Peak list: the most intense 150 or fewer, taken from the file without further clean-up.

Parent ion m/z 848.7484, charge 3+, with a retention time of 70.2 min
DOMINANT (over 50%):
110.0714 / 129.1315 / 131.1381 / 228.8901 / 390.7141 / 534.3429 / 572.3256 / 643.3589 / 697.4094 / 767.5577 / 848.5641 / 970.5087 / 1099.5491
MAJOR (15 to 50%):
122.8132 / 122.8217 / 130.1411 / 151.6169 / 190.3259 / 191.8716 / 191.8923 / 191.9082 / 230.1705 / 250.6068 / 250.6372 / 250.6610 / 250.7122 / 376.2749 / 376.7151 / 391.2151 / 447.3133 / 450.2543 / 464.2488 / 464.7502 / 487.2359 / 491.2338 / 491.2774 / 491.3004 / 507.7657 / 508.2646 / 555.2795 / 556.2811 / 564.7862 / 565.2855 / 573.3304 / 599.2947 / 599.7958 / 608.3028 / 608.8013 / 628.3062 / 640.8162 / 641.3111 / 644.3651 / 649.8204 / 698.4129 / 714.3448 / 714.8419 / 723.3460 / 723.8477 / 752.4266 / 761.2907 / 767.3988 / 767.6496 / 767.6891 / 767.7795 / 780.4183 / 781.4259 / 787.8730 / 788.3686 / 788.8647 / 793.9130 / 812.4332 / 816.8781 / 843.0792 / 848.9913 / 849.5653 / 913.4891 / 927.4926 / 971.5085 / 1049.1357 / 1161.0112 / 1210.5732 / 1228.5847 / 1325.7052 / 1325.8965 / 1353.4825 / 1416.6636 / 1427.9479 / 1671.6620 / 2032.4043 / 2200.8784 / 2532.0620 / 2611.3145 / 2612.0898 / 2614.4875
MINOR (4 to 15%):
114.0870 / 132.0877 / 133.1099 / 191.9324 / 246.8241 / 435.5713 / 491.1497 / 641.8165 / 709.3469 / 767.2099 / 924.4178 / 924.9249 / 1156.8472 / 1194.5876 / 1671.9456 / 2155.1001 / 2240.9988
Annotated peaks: 110.0714: Imm-H; 129.1315: reporter ion; 130.1411: reporter ion; 131.1381: reporter ion; 230.1705: cleaved tag; 376.2749: y1; 390.7141: b5++; 391.2151: b5++ isotope; 447.3133: y2; 464.2488: b6++; 464.7502: b6++ isotope; 507.7657: b7++; 508.2646: b7++ isotope; 534.3429: y3; 556.2811: b8-NH3++; 564.7862: b8++; 565.2855: b8++ isotope; 572.3256: b3; 573.3304: b3 isotope; 599.2947: b9-H2O++; 599.7958: b9-H2O++ isotope; 608.3028: b9++; 608.8013: b9++ isotope; 643.3589: b4; 644.3651: b4 isotope; 649.8204: b10-H2O++; 697.4094: y4; 698.4129: y4 isotope; 714.3448: b11-H2O++; 714.8419: b11-NH3++; 723.3460: b11++; 723.8477: b11++ isotope; 752.4266: a5; 780.4183: b5; 781.4259: b5 isotope; 787.8730: b12++; 788.3686: b12++ isotope; 788.8647: b12++ 2nd isotope; 812.4332: y5; 843.0792: precursor-NH3+++; 913.4891: y6; 924.4178: b15++; 924.9249: b15++ isotope; 927.4926: b6; 970.5087: y7; 971.5085: y7 isotope; 1099.5491: y8; 1210.5732: y9-H2O; 1228.5847: y9; 1416.6636: y11
Sequences that fit: {"(tmt)-INDAHFSNSTEEGTDYSAK(tmt)": "high"}
Modified residues: a TMT 6/10/11-plex tag on the N-terminus and a TMT 6/10/11-plex tag on K19
Calculated mass: 2543.2182 Da
Precursor error: +2.0 ppm
Explained intensity: 56%
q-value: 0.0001
Order not fixed by the main ion series: I1-D3

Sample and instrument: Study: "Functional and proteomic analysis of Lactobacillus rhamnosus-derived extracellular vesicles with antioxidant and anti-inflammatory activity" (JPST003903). Species: Lacticaseibacillus rhamnosus. Sample details: strain: BS-Pro-8 (KCTC 15876BP); material: bacterial vesicles (extracellular vesicles and cell-derived vesicles, pooled); method: TMT 6-plex, nano-LC C18, Orbitrap Exploris 480; tmt channels: extracellular vesicles and cell-derived vesicles. Digestion protease: trypsin. Tandem mass spectra were obtained by HCD.